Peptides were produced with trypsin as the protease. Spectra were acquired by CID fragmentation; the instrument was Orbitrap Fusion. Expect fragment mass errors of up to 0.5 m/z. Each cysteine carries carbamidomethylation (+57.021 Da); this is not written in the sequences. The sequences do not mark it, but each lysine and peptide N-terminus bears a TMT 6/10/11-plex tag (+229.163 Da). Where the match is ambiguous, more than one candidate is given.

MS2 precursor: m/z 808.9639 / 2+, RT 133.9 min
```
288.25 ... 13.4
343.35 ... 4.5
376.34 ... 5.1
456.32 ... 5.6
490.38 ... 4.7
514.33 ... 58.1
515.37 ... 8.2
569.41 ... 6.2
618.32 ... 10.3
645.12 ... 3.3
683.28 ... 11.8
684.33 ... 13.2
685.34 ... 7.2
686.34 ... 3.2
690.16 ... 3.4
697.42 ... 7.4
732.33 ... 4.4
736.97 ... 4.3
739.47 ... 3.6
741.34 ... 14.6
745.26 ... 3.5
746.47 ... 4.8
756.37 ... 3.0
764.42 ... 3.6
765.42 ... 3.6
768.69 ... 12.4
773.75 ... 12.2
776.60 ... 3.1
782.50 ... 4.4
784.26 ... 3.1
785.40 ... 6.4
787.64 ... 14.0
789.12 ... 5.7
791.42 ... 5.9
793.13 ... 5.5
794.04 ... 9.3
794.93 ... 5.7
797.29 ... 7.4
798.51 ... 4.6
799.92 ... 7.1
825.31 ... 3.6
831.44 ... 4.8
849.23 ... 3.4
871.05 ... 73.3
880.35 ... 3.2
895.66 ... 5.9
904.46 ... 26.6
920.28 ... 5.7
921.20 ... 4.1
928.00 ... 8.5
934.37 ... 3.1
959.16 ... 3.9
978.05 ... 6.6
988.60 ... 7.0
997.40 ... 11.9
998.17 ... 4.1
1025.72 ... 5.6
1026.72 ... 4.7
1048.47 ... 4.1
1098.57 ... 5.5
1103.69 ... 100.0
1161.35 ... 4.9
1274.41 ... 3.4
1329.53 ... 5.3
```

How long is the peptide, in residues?
It contains 12 residues.

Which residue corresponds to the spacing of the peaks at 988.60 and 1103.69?
A gap of 115.09 fits aspartate (D), residue mass 115.03.

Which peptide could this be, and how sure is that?
LLLQAGYDPELR (prob. 99%)

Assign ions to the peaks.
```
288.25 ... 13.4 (y2)
343.35 ... 4.5 (b1)
376.34 ... 5.1 (?)
456.32 ... 5.6 (b2)
490.38 ... 4.7 (?)
514.33 ... 58.1 (y4)
515.37 ... 8.2 (y4 M+1)
569.41 ... 6.2 (b3)
618.32 ... 10.3 (?)
645.12 ... 3.3 (?)
683.28 ... 11.8 (?)
684.33 ... 13.2 (?)
685.34 ... 7.2 (?)
686.34 ... 3.2 (?)
690.16 ... 3.4 (?)
697.42 ... 7.4 (b4)
732.33 ... 4.4 (?)
736.97 ... 4.3 (?)
739.47 ... 3.6 (?)
741.34 ... 14.6 (?)
745.26 ... 3.5 (?)
746.47 ... 4.8 (?)
756.37 ... 3.0 (?)
764.42 ... 3.6 (?)
765.42 ... 3.6 (?)
768.69 ... 12.4 (b5)
773.75 ... 12.2 (?)
776.60 ... 3.1 (?)
782.50 ... 4.4 (?)
784.26 ... 3.1 (?)
785.40 ... 6.4 (?)
787.64 ... 14.0 (?)
789.12 ... 5.7 (?)
791.42 ... 5.9 (?)
793.13 ... 5.5 (?)
794.04 ... 9.3 (?)
794.93 ... 5.7 (?)
797.29 ... 7.4 (?)
798.51 ... 4.6 (?)
799.92 ... 7.1 (?)
825.31 ... 3.6 (?)
831.44 ... 4.8 (y7-H2O)
849.23 ... 3.4 (?)
871.05 ... 73.3 (?)
880.35 ... 3.2 (?)
895.66 ... 5.9 (?)
904.46 ... 26.6 (?)
920.28 ... 5.7 (?)
921.20 ... 4.1 (?)
928.00 ... 8.5 (?)
934.37 ... 3.1 (?)
959.16 ... 3.9 (?)
978.05 ... 6.6 (?)
988.60 ... 7.0 (b7)
997.40 ... 11.9 (?)
998.17 ... 4.1 (?)
1025.72 ... 5.6 (?)
1026.72 ... 4.7 (?)
1048.47 ... 4.1 (y9)
1098.57 ... 5.5 (?)
1103.69 ... 100.0 (b8)
1161.35 ... 4.9 (?)
1274.41 ... 3.4 (?)
1329.53 ... 5.3 (?)
```

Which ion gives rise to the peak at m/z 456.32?
The ion b2 accounts for m/z 456.32: the first 2 residues (LL), charge 1+.

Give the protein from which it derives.
Protein phosphatase 1 regulatory subunit 12C (PPP1R12C, Q9BZL4), residues 245 to 256.